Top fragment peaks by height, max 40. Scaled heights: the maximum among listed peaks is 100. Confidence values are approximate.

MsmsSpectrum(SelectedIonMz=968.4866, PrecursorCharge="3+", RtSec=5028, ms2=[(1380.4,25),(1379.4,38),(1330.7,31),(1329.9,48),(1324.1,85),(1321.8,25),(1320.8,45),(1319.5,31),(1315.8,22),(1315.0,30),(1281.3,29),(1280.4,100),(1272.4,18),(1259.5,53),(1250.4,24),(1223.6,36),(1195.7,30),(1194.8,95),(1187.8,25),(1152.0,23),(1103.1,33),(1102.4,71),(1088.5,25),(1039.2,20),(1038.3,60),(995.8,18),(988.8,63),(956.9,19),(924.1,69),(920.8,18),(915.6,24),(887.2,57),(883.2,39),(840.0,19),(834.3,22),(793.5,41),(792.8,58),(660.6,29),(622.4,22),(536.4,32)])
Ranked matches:
  [Carbamidomethyl]-SLEEGQKVEFDIVEGDRGEQAANVVK	0.75
  something else	0.25
Labelled peaks: b23(2+) at 1280.4, y22(2+) at 1194.8, y24(2+) at 1324.1, y20(2+) at 1102.4, y17(2+) at 924.1, y18(2+) at 988.8, y19(2+) at 1038.3, y15(2+) at 792.8, y23(2+) at 1259.5, b24(2+) at 1329.9, b24-H2O(2+) at 1320.8, y24(3+) at 883.2, b25(2+) at 1379.4, y10(2+) at 536.4, b11 at 1319.5, b11(2+) at 660.6, b19(2+) at 1088.5, b21(2+) at 1187.8, y9 at 915.6, b20(2+) at 1152.0, y12(2+) at 622.4, y23(3+) at 840.0, y25(3+) at 920.8

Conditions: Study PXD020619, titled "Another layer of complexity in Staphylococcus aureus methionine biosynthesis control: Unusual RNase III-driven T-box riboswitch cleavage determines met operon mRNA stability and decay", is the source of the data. The material is from Staphylococcus aureus subsp. aureus str. Newman. Sample details: strain: Newman; material: cells; medium: chemically defined medium without methionine; treatment: methionine addition after methionine deprivation; dose: 10 mM methionine; time: 60 min after methionine addition; method: Orbitrap Elite, label-free. The digesting enzyme was trypsin. For these spectra the fragmentation method was CID. MS2 resolution: low (0.5 m/z tolerance).